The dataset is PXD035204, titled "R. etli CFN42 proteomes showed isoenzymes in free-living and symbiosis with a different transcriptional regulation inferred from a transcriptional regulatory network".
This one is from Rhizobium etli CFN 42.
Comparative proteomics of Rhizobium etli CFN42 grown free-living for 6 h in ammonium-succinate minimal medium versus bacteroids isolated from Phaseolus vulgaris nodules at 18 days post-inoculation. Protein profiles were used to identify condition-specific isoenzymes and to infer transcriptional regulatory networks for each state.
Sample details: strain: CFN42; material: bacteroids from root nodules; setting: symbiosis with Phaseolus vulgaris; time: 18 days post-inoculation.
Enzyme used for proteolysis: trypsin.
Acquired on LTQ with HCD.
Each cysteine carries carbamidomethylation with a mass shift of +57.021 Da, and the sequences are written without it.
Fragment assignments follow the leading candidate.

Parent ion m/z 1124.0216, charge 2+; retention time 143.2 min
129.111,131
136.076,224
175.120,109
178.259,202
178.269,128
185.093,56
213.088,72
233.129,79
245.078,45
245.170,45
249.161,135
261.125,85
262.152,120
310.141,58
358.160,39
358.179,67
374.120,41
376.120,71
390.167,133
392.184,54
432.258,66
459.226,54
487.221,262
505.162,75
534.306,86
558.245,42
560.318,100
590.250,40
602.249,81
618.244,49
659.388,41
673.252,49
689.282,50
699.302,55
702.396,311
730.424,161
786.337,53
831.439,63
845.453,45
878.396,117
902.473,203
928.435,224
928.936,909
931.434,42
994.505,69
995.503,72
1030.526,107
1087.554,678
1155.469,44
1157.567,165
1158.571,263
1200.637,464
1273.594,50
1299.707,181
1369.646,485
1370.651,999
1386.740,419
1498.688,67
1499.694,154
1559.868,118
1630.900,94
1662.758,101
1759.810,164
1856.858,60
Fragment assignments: y11 1369.646, y6 702.396, internal-PPYE 487.221, immonium Y 136.076, y15²⁺ 928.435, y9 1157.567, a2 249.161, internal-PYE 390.167, b7 878.396, y1 175.120, y4 534.306, internal-PYEPD 602.249, y8 M+1 995.503, y8 994.505, internal-PPY 358.179, y12 1498.688, y7 831.439, internal-DPP 310.141, internal-PPYEPD 699.302, b3 392.184
Peptide matches:
1. YIDPPYEPDYYEPAPVYR (99%)
Modifications: none
Chemical formula: C108H143N21O32
Cleavages seen: 9 of 17
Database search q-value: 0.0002
Organism: Rhizobium etli
Residues whose order the peaks leave open: Y1-D3, P4-Y6, P8-D9, P13-A14, P15-Y17